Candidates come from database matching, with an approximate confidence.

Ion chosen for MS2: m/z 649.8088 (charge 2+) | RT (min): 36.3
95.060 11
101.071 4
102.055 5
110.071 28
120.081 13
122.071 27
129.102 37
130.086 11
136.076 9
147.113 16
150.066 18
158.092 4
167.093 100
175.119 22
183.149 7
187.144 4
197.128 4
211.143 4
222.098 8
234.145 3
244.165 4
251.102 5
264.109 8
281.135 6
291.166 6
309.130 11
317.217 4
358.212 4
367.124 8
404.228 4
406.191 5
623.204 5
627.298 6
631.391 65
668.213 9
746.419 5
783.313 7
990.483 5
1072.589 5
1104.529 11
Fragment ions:
175.119: y1
631.391: y5
746.419: y6
990.483: y8
1104.529: y9
309.130: b2
158.092: y1-NH3
404.228: y3-NH3
167.093: a1
281.135: a2
183.149: int PI-CO
211.143: int PI
358.212: int PIF
102.055: imm(E)
110.071: imm(H)
120.081: imm(F)
Sequence: [+57.0215]-HNEDDPIFVR (0.75) or H[+57.0215]NEDDPIFVR (0.10)
Protein match: N-methyl-L-tryptophan oxidase (solA, P58523)

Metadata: The biological source of the sample is Escherichia coli. The digest was prepared with trypsin. MS/MS on Q Exactive, fragmentation by HCD.